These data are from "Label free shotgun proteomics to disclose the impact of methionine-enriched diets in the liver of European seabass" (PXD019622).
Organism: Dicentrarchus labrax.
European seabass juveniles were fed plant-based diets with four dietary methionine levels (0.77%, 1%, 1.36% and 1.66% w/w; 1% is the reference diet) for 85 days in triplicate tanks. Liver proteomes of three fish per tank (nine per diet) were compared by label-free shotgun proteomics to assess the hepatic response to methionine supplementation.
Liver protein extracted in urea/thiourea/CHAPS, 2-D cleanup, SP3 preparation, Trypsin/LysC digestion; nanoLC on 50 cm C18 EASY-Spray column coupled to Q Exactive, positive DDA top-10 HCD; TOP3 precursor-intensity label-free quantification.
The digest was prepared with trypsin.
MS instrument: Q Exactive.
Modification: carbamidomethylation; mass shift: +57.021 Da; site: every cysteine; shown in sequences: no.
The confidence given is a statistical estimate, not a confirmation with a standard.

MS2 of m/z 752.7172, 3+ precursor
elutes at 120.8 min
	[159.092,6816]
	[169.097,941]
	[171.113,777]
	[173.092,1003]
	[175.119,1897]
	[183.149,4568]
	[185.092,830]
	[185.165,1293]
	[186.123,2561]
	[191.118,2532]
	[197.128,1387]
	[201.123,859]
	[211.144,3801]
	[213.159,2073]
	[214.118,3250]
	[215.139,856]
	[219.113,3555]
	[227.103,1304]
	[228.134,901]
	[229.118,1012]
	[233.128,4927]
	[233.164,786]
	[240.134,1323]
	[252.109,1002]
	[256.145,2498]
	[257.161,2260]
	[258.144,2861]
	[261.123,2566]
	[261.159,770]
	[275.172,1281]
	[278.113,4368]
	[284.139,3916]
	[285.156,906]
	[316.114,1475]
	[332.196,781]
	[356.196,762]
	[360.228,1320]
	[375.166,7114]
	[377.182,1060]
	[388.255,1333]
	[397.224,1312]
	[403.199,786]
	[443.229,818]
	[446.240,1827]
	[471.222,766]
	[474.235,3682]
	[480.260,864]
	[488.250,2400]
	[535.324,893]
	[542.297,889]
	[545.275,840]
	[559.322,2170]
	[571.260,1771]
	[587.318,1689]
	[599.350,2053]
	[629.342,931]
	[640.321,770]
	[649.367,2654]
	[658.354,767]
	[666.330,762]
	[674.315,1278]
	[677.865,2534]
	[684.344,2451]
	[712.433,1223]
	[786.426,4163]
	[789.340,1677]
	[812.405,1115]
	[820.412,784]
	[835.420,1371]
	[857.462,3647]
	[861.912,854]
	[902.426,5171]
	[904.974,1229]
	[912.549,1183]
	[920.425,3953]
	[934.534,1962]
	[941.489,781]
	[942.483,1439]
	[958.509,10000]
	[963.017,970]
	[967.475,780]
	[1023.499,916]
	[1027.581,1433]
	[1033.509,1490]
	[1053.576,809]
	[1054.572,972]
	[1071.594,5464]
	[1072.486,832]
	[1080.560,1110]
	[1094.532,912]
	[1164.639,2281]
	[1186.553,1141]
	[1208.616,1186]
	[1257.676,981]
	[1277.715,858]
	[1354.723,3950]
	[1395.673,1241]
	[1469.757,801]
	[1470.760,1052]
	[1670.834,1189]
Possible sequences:
1) LPYNVAEDPWLTAHNFLQK	0.99
PTMs: none
Formula: C106H154N26O29
Theoretical neutral mass: 2255.1375 Da
Mass error: -3.4 ppm
Bond coverage: 15 of 18
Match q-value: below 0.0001
Observed mass: 2255.130 Da
Order taken from the database: L1-P2, Y3-N4, Q18-K19
Annotation: 159.09 [immonium W], 183.15 [a2+], 211.14 [b2+], 257.16 [y2-H2O+], 258.14 [y2-NH3+], 275.17 [y2+], 285.16 [NVA internal], 316.11 [AED internal], 356.20 [b3-H2O+], 375.17 [PYN internal], 377.18 [YNV internal], 388.26 [y3+], 397.22 [PWL internal], 471.22 [b4-NH3+], 474.24 [PYNV internal], 488.25 [b4+], 535.32 [y4+], 545.28 [PYNVA internal], 587.32 [b5+], 629.34 [y10++], 649.37 [y5+], 658.35 [b6+], 674.32 [PYNVAE internal], 677.87 [y11++], 786.43 [y6+], 835.42 [y14++], 857.46 [y7+], 902.43 [b8+], 941.49 [y8-NH3+], 958.51 [y8+], 1023.50 [y17++], 1053.58 [y9-H2O+], 1054.57 [y9-NH3+], 1071.59 [y9+], 1257.68 [y10+], 1354.72 [y11+], 1469.76 [y12+], 1470.76 [y12+ M+1]
Probably mixed in: AFIVQNASFLHDTVLPVVER, 3+, precursor 752.41. Ions: 175.12 [y1+], 219.11 [b2+], 332.20 [b3+], 559.32 [b5+], 599.35 [y5+], 712.43 [y6+], 912.55 [y8+], 1027.58 [y9+], 1164.64 [y10+], 1277.72 [y11+]